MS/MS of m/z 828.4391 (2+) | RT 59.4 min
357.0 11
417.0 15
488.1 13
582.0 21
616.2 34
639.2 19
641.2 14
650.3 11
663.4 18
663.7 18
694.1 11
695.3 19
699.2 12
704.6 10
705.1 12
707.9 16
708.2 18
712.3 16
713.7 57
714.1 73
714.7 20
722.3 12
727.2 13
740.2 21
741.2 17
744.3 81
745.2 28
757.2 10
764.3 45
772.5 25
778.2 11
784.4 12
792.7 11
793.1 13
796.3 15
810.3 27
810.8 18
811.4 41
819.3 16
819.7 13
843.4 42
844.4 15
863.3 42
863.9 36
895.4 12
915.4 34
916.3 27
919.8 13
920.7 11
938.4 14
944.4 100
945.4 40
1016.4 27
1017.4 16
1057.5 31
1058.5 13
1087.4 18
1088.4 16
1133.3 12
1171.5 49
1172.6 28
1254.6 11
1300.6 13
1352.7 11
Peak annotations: 357.0 -> b4 | 417.0 -> y3 | 488.1 -> y4 | 616.2 -> y5 | 650.3 -> y11++ | 695.3 -> b7-NH3 | 707.9 -> y12++ | 712.3 -> b7 | 744.3 -> y6 | 745.2 -> y6 M+1 | 764.3 -> y13++ | 796.3 -> b8-NH3 | 819.3 -> precursor-H2O++ | 843.4 -> y7 | 844.4 -> y7 M+1 | 895.4 -> b9-NH3 | 944.4 -> y8 | 945.4 -> y8 M+1 | 1057.5 -> y9 | 1058.5 -> y9 M+1 | 1171.5 -> y10 | 1172.6 -> y10 M+1 | 1352.7 -> b13
ID: AGLDQNLTVQQAIER
Assignment confidence: firm, 99%
Bond coverage: 12 of 14 | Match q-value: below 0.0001 | Observed mass: 1654.864 Da

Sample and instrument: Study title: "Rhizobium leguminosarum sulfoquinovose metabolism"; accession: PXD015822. In terms of species, the sample is from Rhizobium cf. leguminosarum. Conditions of this sample: material: whole cell lysate; treatment: sulfoquinovose. Digestion: trypsin. Instrument = LTQ Orbitrap Elite; fragmentation = CID. Fragment m/z values are accurate only to about 0.5.